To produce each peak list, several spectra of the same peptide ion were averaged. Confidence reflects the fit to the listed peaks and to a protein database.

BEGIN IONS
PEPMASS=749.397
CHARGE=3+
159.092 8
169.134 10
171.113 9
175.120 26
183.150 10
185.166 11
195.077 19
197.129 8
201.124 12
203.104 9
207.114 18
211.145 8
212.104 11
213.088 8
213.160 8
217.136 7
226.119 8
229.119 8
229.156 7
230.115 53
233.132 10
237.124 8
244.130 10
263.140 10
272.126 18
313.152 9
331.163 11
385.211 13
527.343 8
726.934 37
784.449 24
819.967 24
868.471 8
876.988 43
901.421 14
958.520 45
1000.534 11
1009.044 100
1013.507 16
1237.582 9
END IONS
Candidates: {"TQTYNADAIEVLTGLEPVRR": "90%"}
Mods: none | Elemental formula: C97H160N28O33 | Calculated monoisotopic mass: 2245.1703 Da | Share of listed intensity explained: 71% | From protein: DNA topoisomerase 4 subunit B (parE, P20083) | Protein positions: 2-21 | Species: Escherichia coli | Order taken from the database: T1-Q2, A8-E16, P17-R19
Explained peaks: internal PV-CO (169.134) | internal GL (171.113) | y(1) (175.120) | internal VL-CO (185.166) | internal PV (197.129) | internal EV-CO (201.124) | b(2)-H2O (212.104) | b(2)-NH3 (213.088) | internal VL (213.160) | internal EV (229.119) | b(2) (230.115) | b(3)-H2O (313.152) | b(3) (331.163) | y(4) (527.343) | y(13)++ (726.934) | y(14)++ (784.449) | y(15)++ (819.967) | y(16)-NH3++ (868.471) | y(16)++ (876.988) | y(17)++ (958.520) | y(18)-NH3++ (1000.534) | y(18)++ (1009.044)

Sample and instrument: In terms of species, the sample is from Escherichia coli. Fragmentation type: HCD.